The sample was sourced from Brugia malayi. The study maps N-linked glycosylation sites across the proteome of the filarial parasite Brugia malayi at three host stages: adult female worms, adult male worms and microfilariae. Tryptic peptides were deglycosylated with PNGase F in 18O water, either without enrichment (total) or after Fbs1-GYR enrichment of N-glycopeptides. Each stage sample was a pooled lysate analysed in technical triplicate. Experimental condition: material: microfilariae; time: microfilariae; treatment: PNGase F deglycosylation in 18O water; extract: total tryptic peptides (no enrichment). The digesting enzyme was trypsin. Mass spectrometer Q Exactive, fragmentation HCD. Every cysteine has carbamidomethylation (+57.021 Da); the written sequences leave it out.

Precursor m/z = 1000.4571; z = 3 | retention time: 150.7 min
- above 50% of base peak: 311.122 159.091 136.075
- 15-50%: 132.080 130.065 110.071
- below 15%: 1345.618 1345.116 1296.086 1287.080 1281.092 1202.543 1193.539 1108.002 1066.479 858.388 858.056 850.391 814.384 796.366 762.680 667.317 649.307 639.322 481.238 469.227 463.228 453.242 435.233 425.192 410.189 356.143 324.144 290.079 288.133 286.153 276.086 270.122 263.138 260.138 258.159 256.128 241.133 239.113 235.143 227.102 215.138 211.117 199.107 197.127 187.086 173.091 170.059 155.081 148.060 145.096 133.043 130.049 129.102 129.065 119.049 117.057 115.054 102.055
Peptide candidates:
1. EITHWFKPEELCEWSSATATWVYE (90%)
Mods: only the fixed ones | Formula: C139H191N31O42S | Theoretical neutral mass: 2998.3484 Da | Error: +0.4 ppm | Intensity explained: 79% | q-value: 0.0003 | Measured neutral mass: 2998.349 Da
Identified fragments:
- a1, 102.06
- H immonium, 110.07
- y1-H2O, 130.05
- C(cam) immonium, 133.04
- Y immonium, 136.08
- int(AT-CO), 145.10
- y1, 148.06
- int(AT-H2O), 155.08
- W immonium, 159.09
- int(AT), 173.09
- int(PE-CO), 199.11
- int(TH-CO), 211.12
- a2, 215.14
- int(PE), 227.10
- int(VY-CO), 235.14
- int(TH), 239.11
- int(WV-CO), 258.16
- int(TW-CO), 260.14
- int(VY), 263.14
- int(TW-H2O), 270.12
- int(WV), 286.15
- int(TW), 288.13
- int(CE), 290.08
- y2, 311.12
- int(HW), 324.14
- int(PEE), 356.14
- y3, 410.19
- int(THW), 425.19
- a4, 453.24
- b4-H2O, 463.23
- int(PEEL), 469.23
- b4, 481.24
- a5, 639.32
- b10++, 649.31
- b5, 667.32
- b6-H2O, 796.37
- b6, 814.38
- b13++, 850.39
- b20-H2O++, 1193.54
- b20++, 1202.54
- b21-NH3++, 1287.08
- b22++, 1345.12
- b22++ isotope, 1345.62